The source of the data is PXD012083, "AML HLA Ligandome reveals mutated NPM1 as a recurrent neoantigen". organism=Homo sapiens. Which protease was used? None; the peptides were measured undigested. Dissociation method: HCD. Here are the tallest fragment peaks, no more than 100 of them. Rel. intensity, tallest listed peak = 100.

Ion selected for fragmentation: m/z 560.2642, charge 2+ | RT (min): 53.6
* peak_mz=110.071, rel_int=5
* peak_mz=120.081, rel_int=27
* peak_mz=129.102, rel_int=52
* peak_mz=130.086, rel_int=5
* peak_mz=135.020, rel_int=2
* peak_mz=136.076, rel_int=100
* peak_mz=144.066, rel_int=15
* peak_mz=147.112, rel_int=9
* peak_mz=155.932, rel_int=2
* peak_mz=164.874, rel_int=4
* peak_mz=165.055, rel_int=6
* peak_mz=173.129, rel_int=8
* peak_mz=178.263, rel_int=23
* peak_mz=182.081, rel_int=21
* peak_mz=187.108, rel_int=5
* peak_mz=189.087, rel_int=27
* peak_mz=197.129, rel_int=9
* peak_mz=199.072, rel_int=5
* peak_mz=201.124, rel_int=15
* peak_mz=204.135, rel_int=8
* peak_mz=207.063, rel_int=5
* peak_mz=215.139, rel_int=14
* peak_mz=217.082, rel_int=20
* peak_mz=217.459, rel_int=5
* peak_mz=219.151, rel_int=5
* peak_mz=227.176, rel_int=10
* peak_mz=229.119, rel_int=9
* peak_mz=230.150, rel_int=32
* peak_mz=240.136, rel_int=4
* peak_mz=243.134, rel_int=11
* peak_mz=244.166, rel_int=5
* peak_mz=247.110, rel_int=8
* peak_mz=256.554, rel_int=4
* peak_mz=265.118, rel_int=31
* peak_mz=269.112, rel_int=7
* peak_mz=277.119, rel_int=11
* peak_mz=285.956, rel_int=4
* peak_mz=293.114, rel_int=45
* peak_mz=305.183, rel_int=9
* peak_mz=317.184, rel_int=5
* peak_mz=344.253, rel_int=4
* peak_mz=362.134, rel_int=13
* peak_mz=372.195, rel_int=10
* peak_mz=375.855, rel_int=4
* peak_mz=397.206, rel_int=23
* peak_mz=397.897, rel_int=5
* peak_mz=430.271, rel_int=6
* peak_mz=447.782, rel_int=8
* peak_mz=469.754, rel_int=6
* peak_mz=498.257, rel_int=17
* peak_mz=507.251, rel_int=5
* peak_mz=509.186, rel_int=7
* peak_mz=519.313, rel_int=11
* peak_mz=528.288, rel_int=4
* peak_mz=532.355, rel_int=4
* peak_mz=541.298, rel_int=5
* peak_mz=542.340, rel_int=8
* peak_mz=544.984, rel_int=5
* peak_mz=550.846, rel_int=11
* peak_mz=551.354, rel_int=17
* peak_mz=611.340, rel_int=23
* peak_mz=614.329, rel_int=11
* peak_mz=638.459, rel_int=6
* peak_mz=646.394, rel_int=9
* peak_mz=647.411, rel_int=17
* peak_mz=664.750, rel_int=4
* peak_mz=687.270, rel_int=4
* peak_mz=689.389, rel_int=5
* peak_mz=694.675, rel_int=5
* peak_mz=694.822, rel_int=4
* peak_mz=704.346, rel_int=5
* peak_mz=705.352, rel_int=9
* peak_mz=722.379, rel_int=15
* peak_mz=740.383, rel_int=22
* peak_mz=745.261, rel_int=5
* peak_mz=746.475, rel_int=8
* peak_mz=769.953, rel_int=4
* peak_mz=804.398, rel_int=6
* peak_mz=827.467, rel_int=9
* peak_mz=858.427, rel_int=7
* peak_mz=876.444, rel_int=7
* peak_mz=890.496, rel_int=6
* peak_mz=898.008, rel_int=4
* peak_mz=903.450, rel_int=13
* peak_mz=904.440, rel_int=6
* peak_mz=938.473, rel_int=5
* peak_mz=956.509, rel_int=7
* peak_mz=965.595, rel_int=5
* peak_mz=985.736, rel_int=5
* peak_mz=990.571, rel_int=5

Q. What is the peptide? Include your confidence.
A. DTYEITKSY (prob. 0.99)

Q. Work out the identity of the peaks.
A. Imm-Y at 136.076 | y_1 at 182.081 | a_2 at 189.087 | b_2-H2O at 199.072 | b_2 at 217.082 | y_2 at 269.112 | internal-TKS at 317.184 | b_3-H2O at 362.134 | y_3 at 397.206 | y_4 at 498.257 | b_4 at 509.186 | y_5 at 611.340 | y_6-H2O at 722.379 | y_6 at 740.383 | y_7 at 903.450

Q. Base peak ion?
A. The identity of the m/z 136.076 peak is Imm-Y: the immonium ion of tyrosine.